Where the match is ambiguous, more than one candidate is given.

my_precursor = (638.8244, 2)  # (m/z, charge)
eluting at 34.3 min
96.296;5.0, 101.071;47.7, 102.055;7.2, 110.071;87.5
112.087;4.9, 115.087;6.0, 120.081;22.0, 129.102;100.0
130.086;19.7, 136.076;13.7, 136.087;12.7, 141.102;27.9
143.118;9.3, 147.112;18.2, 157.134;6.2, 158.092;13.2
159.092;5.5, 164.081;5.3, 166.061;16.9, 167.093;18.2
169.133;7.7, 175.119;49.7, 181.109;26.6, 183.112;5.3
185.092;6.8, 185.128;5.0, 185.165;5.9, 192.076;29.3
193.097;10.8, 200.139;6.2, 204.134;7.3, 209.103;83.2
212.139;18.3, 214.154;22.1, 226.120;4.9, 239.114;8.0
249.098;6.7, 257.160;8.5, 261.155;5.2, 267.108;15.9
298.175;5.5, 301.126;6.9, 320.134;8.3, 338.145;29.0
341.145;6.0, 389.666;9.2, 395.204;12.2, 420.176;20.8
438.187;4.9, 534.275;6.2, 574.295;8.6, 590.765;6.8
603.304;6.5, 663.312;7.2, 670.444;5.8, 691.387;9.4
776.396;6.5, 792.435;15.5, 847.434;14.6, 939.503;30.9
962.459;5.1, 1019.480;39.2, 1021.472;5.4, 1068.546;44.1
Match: AHEFTFQQLR
Probability: 99%
Also possible: none
PTMs: none; Elemental formula: C58H85N17O16; Monoisotopic mass: 1275.6360 Da; Mass error: -1.4 ppm; Taxon: Escherichia coli; Observed mass: 1275.634 Da; Residues the ladder does not order: F6-L9
Assignments: 101.071 [imm Q], 102.055 [imm E], 110.071 [imm H], 112.087 [imm R-NH3], 120.081 [imm F], 158.092 [y1-NH3], 175.119 [y1], 181.109 [a2], 209.103 [b2], 320.134 [b3-H2O], 338.145 [b3], 603.304 [y9²⁺], 691.387 [y5], 792.435 [y6], 939.503 [y7], 1068.546 [y8]

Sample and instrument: The sample under study is from Escherichia coli. Protease for the digest: trypsin. Instrument used: Q Exactive. Fragmentation used: HCD.